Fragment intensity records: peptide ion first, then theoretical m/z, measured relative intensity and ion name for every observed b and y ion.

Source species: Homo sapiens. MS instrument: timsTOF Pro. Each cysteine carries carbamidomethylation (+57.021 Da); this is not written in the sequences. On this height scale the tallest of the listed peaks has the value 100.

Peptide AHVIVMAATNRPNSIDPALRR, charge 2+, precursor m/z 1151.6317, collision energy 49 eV
308.172 = 82.1 [b3]
612.394 = 100.0 [y5]
651.365 = 37.5 [b6]
927.537 = 35.7 [y8]
1690.869 = 85.7 [b16]

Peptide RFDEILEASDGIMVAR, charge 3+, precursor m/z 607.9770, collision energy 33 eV
246.156 = 8.3 [y2]
304.177 = 9.2 [b2]
331.169 = 5.0 [b5²⁺]
345.224 = 18.7 [y3]
387.711 = 5.0 [b6²⁺]
419.204 = 24.0 [b3]
452.232 = 12.8 [b7²⁺]
476.265 = 54.0 [y4]
487.751 = 6.9 [b8²⁺]
524.758 = 4.6 [y10²⁺]
531.267 = 5.9 [b9²⁺]
548.246 = 71.2 [b4]
589.349 = 11.7 [y5]
617.291 = 9.8 [b11²⁺]
646.370 = 61.4 [y6]
661.330 = 100.0 [b5]
739.353 = 3.8 [b13²⁺]
761.397 = 20.3 [y7]
774.414 = 27.1 [b6]
848.429 = 30.5 [y8]
903.457 = 35.2 [b7]
919.467 = 12.4 [y9]
974.494 = 12.9 [b8]
1048.509 = 11.2 [y10]
1176.553 = 1.6 [b10]
1233.575 = 7.9 [b11]
1346.659 = 1.8 [b12]

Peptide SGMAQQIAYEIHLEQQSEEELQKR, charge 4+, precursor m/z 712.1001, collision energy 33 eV
276.101 = 82.1 [b3]
303.214 = 29.5 [y2]
347.138 = 20.5 [b4]
431.272 = 50.9 [y3]
466.246 = 81.2 [y7²⁺]
475.197 = 39.3 [b5]
544.357 = 8.9 [y4]
573.791 = 23.2 [y9²⁺]
603.255 = 20.5 [b6]
673.399 = 38.4 [y5]
702.342 = 59.8 [y11²⁺]
758.884 = 33.9 [y12²⁺]
787.377 = 31.2 [b8]
802.442 = 33.0 [y6]
827.413 = 45.5 [y13²⁺]
883.955 = 100.0 [y14²⁺]
914.438 = 44.7 [b16²⁺]
931.484 = 58.1 [y7]
948.477 = 8.9 [y15²⁺]
1030.008 = 66.1 [y16²⁺]
1065.527 = 8.9 [y17²⁺]
1122.069 = 34.8 [y18²⁺]

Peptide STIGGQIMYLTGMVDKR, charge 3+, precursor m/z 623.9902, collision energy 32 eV
303.214 = 61.3 [y2]
353.189 = 79.6 [y6²⁺]
403.713 = 23.7 [y7²⁺]
418.241 = 32.3 [y3]
460.255 = 48.4 [y8²⁺]
517.309 = 85.0 [y4]
541.787 = 82.8 [y9²⁺]
544.273 = 28.0 [b6]
607.307 = 24.7 [y10²⁺]
648.350 = 43.0 [y5]
657.357 = 35.5 [b7]
663.849 = 26.9 [y11²⁺]
705.371 = 52.7 [y6]
727.878 = 81.7 [y12²⁺]
756.389 = 45.2 [y13²⁺]
784.900 = 61.3 [y14²⁺]
788.397 = 48.4 [b8]
806.419 = 100.0 [y7]
841.442 = 33.3 [y15²⁺]
919.503 = 60.2 [y8]
1082.566 = 70.9 [y9]
1213.607 = 11.8 [y10]

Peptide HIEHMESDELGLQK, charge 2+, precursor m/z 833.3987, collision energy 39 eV
251.150 = 100.0 [b2]
388.255 = 9.6 [y3]
445.277 = 48.1 [y4]
517.252 = 20.2 [b4]
558.361 = 21.2 [y5]
648.292 = 29.8 [b5]
687.404 = 33.6 [y6]
889.463 = 10.6 [y8]
979.394 = 83.6 [b8]
1018.505 = 11.5 [y9]
1108.436 = 66.4 [b9]
1221.521 = 51.9 [b10]

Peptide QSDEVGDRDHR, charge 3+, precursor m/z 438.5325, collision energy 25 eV
312.178 = 100.0 [y2]
378.181 = 79.2 [y6²⁺]
427.205 = 86.5 [y3]
427.715 = 74.0 [y7²⁺]
444.196 = 28.1 [b8²⁺]
492.236 = 66.7 [y8²⁺]
501.710 = 56.2 [b9²⁺]
549.750 = 65.6 [y9²⁺]
593.266 = 65.6 [y10²⁺]
698.333 = 36.5 [y5]

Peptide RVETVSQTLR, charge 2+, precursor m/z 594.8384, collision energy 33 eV
288.203 = 100.0 [y2]
385.219 = 52.0 [b3]
389.251 = 19.7 [y3]
486.267 = 44.1 [b4]
517.309 = 25.2 [y4]
585.336 = 20.5 [b5]
604.341 = 43.3 [y5]
672.367 = 16.5 [b6]
703.410 = 41.7 [y6]
800.426 = 54.3 [b7]
804.457 = 52.7 [y7]
901.474 = 26.8 [b8]
933.500 = 18.1 [y8]
1014.558 = 41.7 [b9]
1032.568 = 35.4 [y9]